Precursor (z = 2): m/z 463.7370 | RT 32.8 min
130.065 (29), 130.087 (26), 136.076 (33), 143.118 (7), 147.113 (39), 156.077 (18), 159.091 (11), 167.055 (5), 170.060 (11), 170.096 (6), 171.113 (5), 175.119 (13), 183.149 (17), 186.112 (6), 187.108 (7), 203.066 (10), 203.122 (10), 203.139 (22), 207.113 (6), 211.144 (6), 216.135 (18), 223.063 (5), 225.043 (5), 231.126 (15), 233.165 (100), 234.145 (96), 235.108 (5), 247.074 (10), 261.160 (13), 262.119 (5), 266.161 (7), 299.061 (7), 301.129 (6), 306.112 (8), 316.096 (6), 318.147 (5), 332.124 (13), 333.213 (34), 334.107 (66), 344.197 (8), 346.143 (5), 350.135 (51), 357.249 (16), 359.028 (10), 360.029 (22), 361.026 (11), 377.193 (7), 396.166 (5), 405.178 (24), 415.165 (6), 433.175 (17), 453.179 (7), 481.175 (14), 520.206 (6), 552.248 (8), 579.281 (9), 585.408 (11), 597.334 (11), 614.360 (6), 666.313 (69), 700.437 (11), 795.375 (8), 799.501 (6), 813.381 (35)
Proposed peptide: IFSDMVSK
ID confidence: confident
Monoisotopic mass: 925.4579 Da | Protein: Transferrin receptor protein 1 (TFRC, Q2V905) | Protein positions: 439-446 | Measured neutral mass: 925.459 Da
Fragment assignments: a2 = 233.165, y2 = 234.145, y6 = 666.313, SDM internal = 334.107, FSD internal = 350.135, y1 = 147.113, y7 = 813.381, y3 = 333.213, y1-NH3 = 130.087, y2-H2O = 216.135, SDMV internal = 433.175, FSDM internal = 481.175, b2 = 261.160, FSD-H2O internal = 332.124, SD internal = 203.066, DM internal = 247.074, y5 = 579.281, y7-H2O = 795.375, VS internal = 187.108, SDM-H2O internal = 316.096, FS-CO internal = 207.113, FS internal = 235.108, MVS internal = 318.147, DMV internal = 346.143

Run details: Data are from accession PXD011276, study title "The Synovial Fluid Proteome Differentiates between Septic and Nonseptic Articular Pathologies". organism=Equus caballus. Experimental condition: material: synovial fluid; health: osteochondrosis; extract: ProteoMiner low-abundance protein enrichment, on-bead tryptic digest. Digest: trypsin. What were the spectra measured on? Q Exactive.